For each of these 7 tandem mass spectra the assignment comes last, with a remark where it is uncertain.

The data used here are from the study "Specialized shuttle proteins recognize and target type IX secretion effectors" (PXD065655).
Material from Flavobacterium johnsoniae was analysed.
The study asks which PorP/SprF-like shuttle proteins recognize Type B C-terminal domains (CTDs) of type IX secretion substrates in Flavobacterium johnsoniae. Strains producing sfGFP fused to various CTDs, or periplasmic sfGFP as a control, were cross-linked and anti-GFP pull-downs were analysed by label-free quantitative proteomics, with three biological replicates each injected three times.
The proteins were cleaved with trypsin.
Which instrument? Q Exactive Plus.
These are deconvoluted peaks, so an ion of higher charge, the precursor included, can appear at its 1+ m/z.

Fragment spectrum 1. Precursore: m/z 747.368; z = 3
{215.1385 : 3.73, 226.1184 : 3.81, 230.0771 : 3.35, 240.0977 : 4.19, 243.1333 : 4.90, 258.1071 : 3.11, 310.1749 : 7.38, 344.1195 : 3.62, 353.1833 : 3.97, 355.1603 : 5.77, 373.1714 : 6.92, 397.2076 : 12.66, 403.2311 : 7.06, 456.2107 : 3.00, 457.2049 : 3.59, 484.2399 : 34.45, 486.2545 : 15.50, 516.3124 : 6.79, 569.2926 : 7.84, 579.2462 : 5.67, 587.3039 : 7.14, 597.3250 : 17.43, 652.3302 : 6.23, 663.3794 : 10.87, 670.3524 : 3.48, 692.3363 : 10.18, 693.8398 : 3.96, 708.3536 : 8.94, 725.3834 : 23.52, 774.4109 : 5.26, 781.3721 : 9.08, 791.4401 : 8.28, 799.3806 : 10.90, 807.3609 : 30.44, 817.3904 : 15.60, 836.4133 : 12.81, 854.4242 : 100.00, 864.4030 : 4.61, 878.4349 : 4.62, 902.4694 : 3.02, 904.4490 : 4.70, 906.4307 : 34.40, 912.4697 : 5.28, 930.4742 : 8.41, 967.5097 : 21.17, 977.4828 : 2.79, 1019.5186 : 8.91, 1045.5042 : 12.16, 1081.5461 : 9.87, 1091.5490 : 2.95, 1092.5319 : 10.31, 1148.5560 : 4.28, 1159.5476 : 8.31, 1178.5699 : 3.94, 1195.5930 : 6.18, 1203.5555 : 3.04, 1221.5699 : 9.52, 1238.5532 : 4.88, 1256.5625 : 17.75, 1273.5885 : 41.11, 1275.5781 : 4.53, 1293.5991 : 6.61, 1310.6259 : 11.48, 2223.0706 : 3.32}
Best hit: (fo)-SKELTTEIDNNIEQISSYK
Confidence: 0.50
Other possibilities: S(fo)KELTTEIDNNIEQISSYK - 0.35
The peaks do not settle the modification site.
Protein match: Keratin, type I cytoskeletal 10 (KRT10, P13645)
Position in protein: 344-362
Peak assignments (first sequence):
{215.1385 : 3.73 = int LT, 226.1184 : 3.81 = b2-H2O, 230.0771 : 3.35 = int DN, 240.0977 : 4.19 = int EQ-H2O, 243.1333 : 4.90 = int EL, 258.1071 : 3.11 = int EQ, 310.1749 : 7.38 = y2, 344.1195 : 3.62 = int DNN, 353.1833 : 3.97 = ?, 355.1603 : 5.77 = b3-H2O, 373.1714 : 6.92 = b3, 397.2076 : 12.66 = y3, 403.2311 : 7.06 = ?, 456.2107 : 3.00 = ?, 457.2049 : 3.59 = int IDNN, 484.2399 : 34.45 = y4, 486.2545 : 15.50 = b4, 516.3124 : 6.79 = ?, 569.2926 : 7.84 = b5-H2O, 579.2462 : 5.67 = ?, 587.3039 : 7.14 = b5, 597.3250 : 17.43 = y5, 652.3302 : 6.23 = ?, 663.3794 : 10.87 = ?, 670.3524 : 3.48 = ?, 692.3363 : 10.18 = ?, 693.8398 : 3.96 = b12++, 708.3536 : 8.94 = y6-NH3, 725.3834 : 23.52 = y6, 774.4109 : 5.26 = ?, 781.3721 : 9.08 = ?, 791.4401 : 8.28 = ?, 799.3806 : 10.90 = b7-H2O, 807.3609 : 30.44 = ?, 817.3904 : 15.60 = b7, 836.4133 : 12.81 = y7-H2O, 854.4242 : 100.00 = y7, 864.4030 : 4.61 = ?, 878.4349 : 4.62 = ?, 902.4694 : 3.02 = ?, 904.4490 : 4.70 = ?, 906.4307 : 34.40 = ?, 912.4697 : 5.28 = b8-H2O, 930.4742 : 8.41 = b8, 967.5097 : 21.17 = y8, 977.4828 : 2.79 = ?, 1019.5186 : 8.91 = ?, 1045.5042 : 12.16 = b9, 1081.5461 : 9.87 = y9, 1091.5490 : 2.95 = ?, 1092.5319 : 10.31 = ?, 1148.5560 : 4.28 = ?, 1159.5476 : 8.31 = b10, 1178.5699 : 3.94 = y10-NH3, 1195.5930 : 6.18 = y10, 1203.5555 : 3.04 = ?, 1221.5699 : 9.52 = ?, 1238.5532 : 4.88 = ?, 1256.5625 : 17.75 = b11-NH3, 1273.5885 : 41.11 = b11, 1275.5781 : 4.53 = ?, 1293.5991 : 6.61 = y11-NH3, 1310.6259 : 11.48 = y11, 2223.0706 : 3.32 = ?}

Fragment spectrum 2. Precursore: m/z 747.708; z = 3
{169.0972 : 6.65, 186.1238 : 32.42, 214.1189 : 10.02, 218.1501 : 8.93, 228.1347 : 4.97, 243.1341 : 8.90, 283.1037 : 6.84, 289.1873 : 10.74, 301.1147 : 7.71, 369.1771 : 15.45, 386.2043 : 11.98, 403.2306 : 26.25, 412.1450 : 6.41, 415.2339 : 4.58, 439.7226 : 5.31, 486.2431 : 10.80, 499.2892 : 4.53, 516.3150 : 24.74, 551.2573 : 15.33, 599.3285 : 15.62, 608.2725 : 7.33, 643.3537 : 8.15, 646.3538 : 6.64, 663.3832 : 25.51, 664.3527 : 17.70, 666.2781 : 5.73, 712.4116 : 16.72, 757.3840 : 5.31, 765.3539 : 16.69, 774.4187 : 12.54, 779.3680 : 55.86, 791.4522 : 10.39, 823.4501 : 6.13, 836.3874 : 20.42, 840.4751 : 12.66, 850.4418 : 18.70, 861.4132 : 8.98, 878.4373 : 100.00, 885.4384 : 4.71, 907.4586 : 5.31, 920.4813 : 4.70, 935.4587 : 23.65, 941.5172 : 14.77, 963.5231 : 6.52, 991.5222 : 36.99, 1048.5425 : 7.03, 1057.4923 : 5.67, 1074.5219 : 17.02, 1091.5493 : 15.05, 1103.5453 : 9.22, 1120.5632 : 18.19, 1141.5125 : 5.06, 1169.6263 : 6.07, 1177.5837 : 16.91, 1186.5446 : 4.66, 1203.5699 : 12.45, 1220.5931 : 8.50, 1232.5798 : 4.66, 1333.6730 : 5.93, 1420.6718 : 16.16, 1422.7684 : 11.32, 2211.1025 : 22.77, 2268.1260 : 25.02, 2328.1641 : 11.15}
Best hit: ED(me)IVMYRVTEIEVESTWK
Confidence: 0.15
Other possibilities: E(me)DIVMYRVTEIEVESTWK - 0.10; EDIVMYR(me)VTEIEVESTWK - 0.05
The peaks do not settle the modification site.
Peak assignments (first sequence):
{169.0972 : 6.65 = ?, 186.1238 : 32.42 = ?, 214.1189 : 10.02 = ?, 218.1501 : 8.93 = ?, 228.1347 : 4.97 = ?, 243.1341 : 8.90 = ?, 283.1037 : 6.84 = ?, 289.1873 : 10.74 = ?, 301.1147 : 7.71 = ?, 369.1771 : 15.45 = ?, 386.2043 : 11.98 = ?, 403.2306 : 26.25 = ?, 412.1450 : 6.41 = ?, 415.2339 : 4.58 = ?, 439.7226 : 5.31 = y7++, 486.2431 : 10.80 = ?, 499.2892 : 4.53 = ?, 516.3150 : 24.74 = ?, 551.2573 : 15.33 = ?, 599.3285 : 15.62 = ?, 608.2725 : 7.33 = ?, 643.3537 : 8.15 = ?, 646.3538 : 6.64 = ?, 663.3832 : 25.51 = ?, 664.3527 : 17.70 = ?, 666.2781 : 5.73 = ?, 712.4116 : 16.72 = ?, 757.3840 : 5.31 = ?, 765.3539 : 16.69 = b6, 774.4187 : 12.54 = ?, 779.3680 : 55.86 = ?, 791.4522 : 10.39 = ?, 823.4501 : 6.13 = ?, 836.3874 : 20.42 = ?, 840.4751 : 12.66 = ?, 850.4418 : 18.70 = ?, 861.4132 : 8.98 = y7-NH3, 878.4373 : 100.00 = y7, 885.4384 : 4.71 = ?, 907.4586 : 5.31 = ?, 920.4813 : 4.70 = ?, 935.4587 : 23.65 = ?, 941.5172 : 14.77 = ?, 963.5231 : 6.52 = ?, 991.5222 : 36.99 = y8, 1048.5425 : 7.03 = ?, 1057.4923 : 5.67 = ?, 1074.5219 : 17.02 = ?, 1091.5493 : 15.05 = ?, 1103.5453 : 9.22 = y9-NH3, 1120.5632 : 18.19 = y9, 1141.5125 : 5.06 = ?, 1169.6263 : 6.07 = ?, 1177.5837 : 16.91 = ?, 1186.5446 : 4.66 = ?, 1203.5699 : 12.45 = ?, 1220.5931 : 8.50 = ?, 1232.5798 : 4.66 = ?, 1333.6730 : 5.93 = ?, 1420.6718 : 16.16 = ?, 1422.7684 : 11.32 = ?, 2211.1025 : 22.77 = ?, 2268.1260 : 25.02 = ?, 2328.1641 : 11.15 = ?}

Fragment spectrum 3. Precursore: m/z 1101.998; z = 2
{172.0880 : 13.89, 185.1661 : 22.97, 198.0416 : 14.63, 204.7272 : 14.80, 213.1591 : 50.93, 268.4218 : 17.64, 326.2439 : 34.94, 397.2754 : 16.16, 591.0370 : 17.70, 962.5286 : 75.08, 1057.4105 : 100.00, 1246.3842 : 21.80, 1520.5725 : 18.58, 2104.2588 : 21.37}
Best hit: VILATDGDFNVGSSSNSDM(ox)EK selected as M+1
Confidence: 0.60
Peak assignments:
{172.0880 : 13.89 = ?, 185.1661 : 22.97 = a2, 198.0416 : 14.63 = ?, 204.7272 : 14.80 = ?, 213.1591 : 50.93 = b2, 268.4218 : 17.64 = ?, 326.2439 : 34.94 = b3, 397.2754 : 16.16 = b4, 591.0370 : 17.70 = ?, 962.5286 : 75.08 = ?, 1057.4105 : 100.00 = y10, 1246.3842 : 21.80 = ?, 1520.5725 : 18.58 = ?, 2104.2588 : 21.37 = ?}

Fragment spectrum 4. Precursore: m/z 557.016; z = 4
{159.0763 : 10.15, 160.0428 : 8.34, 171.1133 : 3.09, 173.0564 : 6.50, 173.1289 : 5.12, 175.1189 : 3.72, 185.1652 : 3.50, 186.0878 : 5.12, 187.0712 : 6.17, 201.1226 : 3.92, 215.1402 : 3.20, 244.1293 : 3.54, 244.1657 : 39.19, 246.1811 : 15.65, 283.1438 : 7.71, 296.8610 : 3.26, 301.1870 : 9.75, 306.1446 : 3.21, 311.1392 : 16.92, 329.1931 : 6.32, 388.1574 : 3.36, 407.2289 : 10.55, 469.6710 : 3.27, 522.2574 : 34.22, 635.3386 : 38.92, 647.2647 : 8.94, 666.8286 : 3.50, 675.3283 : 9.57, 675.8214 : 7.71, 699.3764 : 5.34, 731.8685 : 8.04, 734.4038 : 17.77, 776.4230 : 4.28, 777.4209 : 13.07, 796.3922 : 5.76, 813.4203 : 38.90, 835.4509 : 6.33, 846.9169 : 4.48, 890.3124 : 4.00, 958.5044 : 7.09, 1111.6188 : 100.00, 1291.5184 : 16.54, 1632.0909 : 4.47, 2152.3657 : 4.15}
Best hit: DKEGC(cam)GQDSKE(cam)VTVIDYPK
Confidence: 0.25
Other possibilities: DKEGC(cam)GQD(cam)SKEVTVIDYPK - 0.25; DKEGC(cam)GQDSK(cam)EVTVIDYPK - 0.10; DKE(cam)GC(cam)GQDSKEVTVIDYPK - 0.05
The peaks do not settle the modification site.
Peak assignments (first sequence):
{159.0763 : 10.15 = ?, 160.0428 : 8.34 = ?, 171.1133 : 3.09 = ?, 173.0564 : 6.50 = ?, 173.1289 : 5.12 = ?, 175.1189 : 3.72 = ?, 185.1652 : 3.50 = ?, 186.0878 : 5.12 = ?, 187.0712 : 6.17 = ?, 201.1226 : 3.92 = ?, 215.1402 : 3.20 = ?, 244.1293 : 3.54 = b2, 244.1657 : 39.19 = y2, 246.1811 : 15.65 = ?, 283.1438 : 7.71 = ?, 296.8610 : 3.26 = ?, 301.1870 : 9.75 = ?, 306.1446 : 3.21 = ?, 311.1392 : 16.92 = ?, 329.1931 : 6.32 = ?, 388.1574 : 3.36 = b7++, 407.2289 : 10.55 = y3, 469.6710 : 3.27 = ?, 522.2574 : 34.22 = y4, 635.3386 : 38.92 = y5, 647.2647 : 8.94 = ?, 666.8286 : 3.50 = ?, 675.3283 : 9.57 = ?, 675.8214 : 7.71 = ?, 699.3764 : 5.34 = ?, 731.8685 : 8.04 = ?, 734.4038 : 17.77 = y6, 776.4230 : 4.28 = ?, 777.4209 : 13.07 = ?, 796.3922 : 5.76 = ?, 813.4203 : 38.90 = ?, 835.4509 : 6.33 = y7, 846.9169 : 4.48 = ?, 890.3124 : 4.00 = ?, 958.5044 : 7.09 = ?, 1111.6188 : 100.00 = ?, 1291.5184 : 16.54 = b11, 1632.0909 : 4.47 = ?, 2152.3657 : 4.15 = ?}

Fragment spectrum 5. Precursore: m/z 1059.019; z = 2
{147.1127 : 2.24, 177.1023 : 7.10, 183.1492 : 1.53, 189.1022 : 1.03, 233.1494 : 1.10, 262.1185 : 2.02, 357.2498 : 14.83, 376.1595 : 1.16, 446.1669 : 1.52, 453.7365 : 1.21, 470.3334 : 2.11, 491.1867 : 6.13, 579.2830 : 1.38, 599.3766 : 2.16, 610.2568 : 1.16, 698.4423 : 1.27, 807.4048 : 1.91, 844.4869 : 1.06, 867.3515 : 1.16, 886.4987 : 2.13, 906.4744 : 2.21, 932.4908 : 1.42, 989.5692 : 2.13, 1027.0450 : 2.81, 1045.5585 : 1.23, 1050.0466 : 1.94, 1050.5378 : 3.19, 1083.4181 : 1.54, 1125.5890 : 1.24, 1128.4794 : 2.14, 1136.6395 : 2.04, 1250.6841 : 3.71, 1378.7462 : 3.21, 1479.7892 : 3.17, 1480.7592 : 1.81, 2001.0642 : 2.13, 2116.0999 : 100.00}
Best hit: (cam)-FGNDFTQNFYQVEIPLK
Confidence: 0.70
Peak assignments:
{147.1127 : 2.24 = y1, 177.1023 : 7.10 = a1, 183.1492 : 1.53 = ?, 189.1022 : 1.03 = ?, 233.1494 : 1.10 = ?, 262.1185 : 2.02 = b2, 357.2498 : 14.83 = y3, 376.1595 : 1.16 = b3, 446.1669 : 1.52 = ?, 453.7365 : 1.21 = ?, 470.3334 : 2.11 = y4, 491.1867 : 6.13 = b4, 579.2830 : 1.38 = ?, 599.3766 : 2.16 = y5, 610.2568 : 1.16 = ?, 698.4423 : 1.27 = y6, 807.4048 : 1.91 = ?, 844.4869 : 1.06 = ?, 867.3515 : 1.16 = b7, 886.4987 : 2.13 = ?, 906.4744 : 2.21 = ?, 932.4908 : 1.42 = ?, 989.5692 : 2.13 = y8, 1027.0450 : 2.81 = ?, 1045.5585 : 1.23 = ?, 1050.0466 : 1.94 = ?, 1050.5378 : 3.19 = ?, 1083.4181 : 1.54 = ?, 1125.5890 : 1.24 = ?, 1128.4794 : 2.14 = b9, 1136.6395 : 2.04 = y9, 1250.6841 : 3.71 = y10, 1378.7462 : 3.21 = y11, 1479.7892 : 3.17 = y12, 1480.7592 : 1.81 = ?, 2001.0642 : 2.13 = ?, 2116.0999 : 100.00 = ?}

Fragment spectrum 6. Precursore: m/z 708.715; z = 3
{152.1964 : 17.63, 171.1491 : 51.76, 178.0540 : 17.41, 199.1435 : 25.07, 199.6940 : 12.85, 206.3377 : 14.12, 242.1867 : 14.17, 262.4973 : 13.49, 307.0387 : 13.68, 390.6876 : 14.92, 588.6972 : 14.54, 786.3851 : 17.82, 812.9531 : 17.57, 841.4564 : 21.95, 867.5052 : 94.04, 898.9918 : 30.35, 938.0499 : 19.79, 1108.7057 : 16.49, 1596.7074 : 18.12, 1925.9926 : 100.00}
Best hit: VVED(cam)AGDSSVLKPGQIISPR
Confidence: 0.20
Other possibilities: VVEDAGD(cam)SSVLKPGQIISPR - 0.05; VVE(cam)DAGDSSVLKPGQIISPR - 0.05
The peaks do not settle the modification site.
Peak assignments (first sequence):
{152.1964 : 17.63 = ?, 171.1491 : 51.76 = a2, 178.0540 : 17.41 = ?, 199.1435 : 25.07 = b2, 199.6940 : 12.85 = ?, 206.3377 : 14.12 = ?, 242.1867 : 14.17 = int LK, 262.4973 : 13.49 = ?, 307.0387 : 13.68 = ?, 390.6876 : 14.92 = ?, 588.6972 : 14.54 = ?, 786.3851 : 17.82 = ?, 812.9531 : 17.57 = y16++, 841.4564 : 21.95 = ?, 867.5052 : 94.04 = y8, 898.9918 : 30.35 = y17++, 938.0499 : 19.79 = ?, 1108.7057 : 16.49 = ?, 1596.7074 : 18.12 = ?, 1925.9926 : 100.00 = y18}

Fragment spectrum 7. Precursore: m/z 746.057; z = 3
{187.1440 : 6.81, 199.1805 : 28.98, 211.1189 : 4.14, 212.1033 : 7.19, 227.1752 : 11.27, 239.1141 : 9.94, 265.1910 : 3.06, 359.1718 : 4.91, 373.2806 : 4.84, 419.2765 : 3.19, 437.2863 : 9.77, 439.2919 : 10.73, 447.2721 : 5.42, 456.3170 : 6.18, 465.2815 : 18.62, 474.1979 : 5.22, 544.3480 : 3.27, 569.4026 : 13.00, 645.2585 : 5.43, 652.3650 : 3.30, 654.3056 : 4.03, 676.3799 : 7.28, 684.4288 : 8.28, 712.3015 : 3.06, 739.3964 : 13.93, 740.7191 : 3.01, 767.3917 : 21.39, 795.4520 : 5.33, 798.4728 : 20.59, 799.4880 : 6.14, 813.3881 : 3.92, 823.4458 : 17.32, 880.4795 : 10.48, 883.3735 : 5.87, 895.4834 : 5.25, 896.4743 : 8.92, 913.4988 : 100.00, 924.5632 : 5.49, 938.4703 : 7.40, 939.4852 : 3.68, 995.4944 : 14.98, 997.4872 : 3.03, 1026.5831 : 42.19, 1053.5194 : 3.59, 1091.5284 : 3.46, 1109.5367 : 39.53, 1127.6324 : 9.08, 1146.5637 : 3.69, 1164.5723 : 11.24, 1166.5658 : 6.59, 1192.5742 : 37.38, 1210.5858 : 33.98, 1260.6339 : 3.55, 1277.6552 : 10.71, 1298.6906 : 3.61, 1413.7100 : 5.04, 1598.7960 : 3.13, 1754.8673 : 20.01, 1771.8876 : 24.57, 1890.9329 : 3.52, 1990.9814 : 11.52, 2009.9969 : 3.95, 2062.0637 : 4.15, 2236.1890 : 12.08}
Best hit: unassigned